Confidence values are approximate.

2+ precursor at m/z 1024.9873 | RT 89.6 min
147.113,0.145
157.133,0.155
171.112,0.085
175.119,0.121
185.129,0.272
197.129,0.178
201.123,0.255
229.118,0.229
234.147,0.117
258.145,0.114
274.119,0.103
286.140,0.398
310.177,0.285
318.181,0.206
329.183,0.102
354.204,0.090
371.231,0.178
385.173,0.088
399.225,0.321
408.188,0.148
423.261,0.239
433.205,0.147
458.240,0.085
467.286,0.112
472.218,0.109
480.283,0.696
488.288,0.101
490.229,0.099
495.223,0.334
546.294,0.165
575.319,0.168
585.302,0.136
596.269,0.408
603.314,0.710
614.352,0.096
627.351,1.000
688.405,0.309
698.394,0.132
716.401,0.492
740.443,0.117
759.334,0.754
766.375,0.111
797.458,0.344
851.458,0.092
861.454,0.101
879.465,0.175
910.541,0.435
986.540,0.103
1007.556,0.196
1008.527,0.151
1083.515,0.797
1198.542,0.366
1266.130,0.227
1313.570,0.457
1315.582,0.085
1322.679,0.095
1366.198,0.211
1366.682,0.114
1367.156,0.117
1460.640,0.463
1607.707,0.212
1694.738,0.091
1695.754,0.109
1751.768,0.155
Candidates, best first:
#1 LALGSFFDDGPGIYTSC[Propionamide]SK 0.90
Modified residues: propionamide on C17; Theoretical neutral mass: 2047.9561 Da; Error: +1.9 ppm; Share of listed intensity explained: 34%; Bonds covered: 14 of 18; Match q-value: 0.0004; Neutral mass: 2047.960 Da; Residues the ladder does not order: L1-A2, G10-I13
Peak identities: 147.113 (y1), 234.147 (y2), 408.188 (y3), 495.223 (y4), 596.269 (y5), 759.334 (y6), 1083.515 (y10), 1198.542 (y11), 1313.570 (y12), 1460.640 (y13), 1607.707 (y14), 1694.738 (y15), 1751.768 (y16), 185.129 (b2), 157.133 (a2), 258.145 (internal LGS), 329.183 (internal ALGS), 1695.754 (y15 iso1)

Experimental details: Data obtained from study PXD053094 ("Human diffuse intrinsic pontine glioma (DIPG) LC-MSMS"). Source organism: Homo sapiens. The sample: material: anti-Flag immunoprecipitate from whole-cell lysate; extract: Flag affinity pull-down, SDS-PAGE gel bands. The protein sample was treated with trypsin for digestion. Instrument: Q Exactive HF (fragmentation by HCD).